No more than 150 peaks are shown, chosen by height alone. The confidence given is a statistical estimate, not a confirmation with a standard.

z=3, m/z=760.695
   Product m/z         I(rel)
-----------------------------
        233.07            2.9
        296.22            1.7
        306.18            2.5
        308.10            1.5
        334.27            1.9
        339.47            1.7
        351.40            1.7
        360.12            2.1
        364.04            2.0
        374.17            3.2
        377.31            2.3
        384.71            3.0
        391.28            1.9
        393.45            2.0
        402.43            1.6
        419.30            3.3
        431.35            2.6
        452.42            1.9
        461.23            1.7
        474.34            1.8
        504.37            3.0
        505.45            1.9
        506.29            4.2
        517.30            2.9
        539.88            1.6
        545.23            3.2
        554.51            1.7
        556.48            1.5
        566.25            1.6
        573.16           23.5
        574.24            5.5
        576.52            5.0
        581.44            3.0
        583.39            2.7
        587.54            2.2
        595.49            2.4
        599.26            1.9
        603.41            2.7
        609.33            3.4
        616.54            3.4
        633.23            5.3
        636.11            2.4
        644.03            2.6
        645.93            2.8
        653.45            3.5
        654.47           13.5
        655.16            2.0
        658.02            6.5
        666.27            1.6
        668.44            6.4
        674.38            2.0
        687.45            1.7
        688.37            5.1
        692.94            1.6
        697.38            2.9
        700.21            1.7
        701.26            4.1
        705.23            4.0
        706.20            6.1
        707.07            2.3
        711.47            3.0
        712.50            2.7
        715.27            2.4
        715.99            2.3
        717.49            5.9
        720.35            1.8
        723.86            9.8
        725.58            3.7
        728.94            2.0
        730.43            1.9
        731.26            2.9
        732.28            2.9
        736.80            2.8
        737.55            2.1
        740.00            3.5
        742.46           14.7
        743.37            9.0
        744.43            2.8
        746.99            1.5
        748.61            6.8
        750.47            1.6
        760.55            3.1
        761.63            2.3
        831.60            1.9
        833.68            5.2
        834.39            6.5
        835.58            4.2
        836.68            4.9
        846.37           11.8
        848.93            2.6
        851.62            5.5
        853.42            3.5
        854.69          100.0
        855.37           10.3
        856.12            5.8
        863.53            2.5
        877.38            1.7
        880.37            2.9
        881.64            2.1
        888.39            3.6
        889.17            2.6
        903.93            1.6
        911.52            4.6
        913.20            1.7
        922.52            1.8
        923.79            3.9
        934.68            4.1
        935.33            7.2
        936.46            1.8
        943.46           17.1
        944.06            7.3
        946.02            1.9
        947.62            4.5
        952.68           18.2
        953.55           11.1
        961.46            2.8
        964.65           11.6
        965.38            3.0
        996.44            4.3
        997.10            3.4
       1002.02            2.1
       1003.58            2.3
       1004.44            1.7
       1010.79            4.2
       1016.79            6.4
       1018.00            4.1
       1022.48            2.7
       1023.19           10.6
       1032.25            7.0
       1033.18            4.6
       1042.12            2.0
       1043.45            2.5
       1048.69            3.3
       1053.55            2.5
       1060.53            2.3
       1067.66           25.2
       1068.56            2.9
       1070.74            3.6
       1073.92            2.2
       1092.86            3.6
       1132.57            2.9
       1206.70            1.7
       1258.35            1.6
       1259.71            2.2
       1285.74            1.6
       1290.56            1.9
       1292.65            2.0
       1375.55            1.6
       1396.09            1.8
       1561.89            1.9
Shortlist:
#1 YNVPVPGGEM[+15.9949]ATTLEQ[+0.9840]ADTAAK [medium]
#2 YNVPVP[+15.9949]GGEMATTLEQ[+0.9840]ADTAAK [very low]
The fragments leave the site open.
Neutral mass: 2279.063 Da
Ion assignments (first sequence):
854.69  y17++
1067.66  b21++
573.16  b5
952.68  y19++
943.46  y19-H2O++
1023.19  b20-H2O++
723.86  b14++
834.39  y8
574.24  b5 M+1
835.58  y8 M+1
705.23  y7
377.31  b3
1060.53  b10
1002.02  y20++

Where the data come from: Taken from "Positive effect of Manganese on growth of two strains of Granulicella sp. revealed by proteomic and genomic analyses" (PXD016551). Sample source (organism): Granulicella sp. Recorded for this sample: strain: WH15; genome: CP042596; material: cells (cytosolic protein extract); time: day 4 of growth; medium: PSYL5 medium. Proteins were proteolysed with trypsin. Fragmentation by CID; spectra measured on LTQ Orbitrap Velos. Fragment masses are of low resolution, good to about 0.5 m/z.